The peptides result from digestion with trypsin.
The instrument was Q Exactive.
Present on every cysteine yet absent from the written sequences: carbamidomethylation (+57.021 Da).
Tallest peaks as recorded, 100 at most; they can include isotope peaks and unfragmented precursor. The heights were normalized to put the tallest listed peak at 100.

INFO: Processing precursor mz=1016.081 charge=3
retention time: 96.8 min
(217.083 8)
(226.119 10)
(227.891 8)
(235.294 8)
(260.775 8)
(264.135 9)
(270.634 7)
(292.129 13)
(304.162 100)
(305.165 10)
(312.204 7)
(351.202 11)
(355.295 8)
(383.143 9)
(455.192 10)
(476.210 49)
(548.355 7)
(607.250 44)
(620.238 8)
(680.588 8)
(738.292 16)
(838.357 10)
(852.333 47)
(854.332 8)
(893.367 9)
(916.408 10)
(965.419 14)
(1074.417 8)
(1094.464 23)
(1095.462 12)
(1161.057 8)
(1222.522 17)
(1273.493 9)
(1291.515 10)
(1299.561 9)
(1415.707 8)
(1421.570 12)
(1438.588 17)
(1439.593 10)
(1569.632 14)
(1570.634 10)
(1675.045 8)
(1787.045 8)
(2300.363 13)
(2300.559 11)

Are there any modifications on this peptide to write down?
No modification to report.

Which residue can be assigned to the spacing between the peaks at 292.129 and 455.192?
The step is 163.063; tyrosine (Y) has residue mass 163.063 and matches it.

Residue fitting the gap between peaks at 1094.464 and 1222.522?
The gap amounts to 128.058; the matching residue is glutamine (Q) at residue mass 128.059.

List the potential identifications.
QYYYDASEAEAWMSEQELNMMGDER (confidence 99%)

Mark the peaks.
217.083 (internal-SE), 264.135 (a2), 292.129 (b2), 304.162 (y2), 305.165 (y2+i), 455.192 (b3), 476.210 (y4), 607.250 (y5), 738.292 (y6), 852.333 (y7), 965.419 (y8), 1094.464 (y9), 1095.462 (y9+i), 1222.522 (y10), 1273.493 (b11-H2O), 1291.515 (b11), 1421.570 (y12-NH3), 1438.588 (y12), 1439.593 (y12+i), 1569.632 (y13), 1570.634 (y13+i)

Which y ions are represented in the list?
y2, y4, y5, y6, y7, y8, y9, y10, y12 and y13.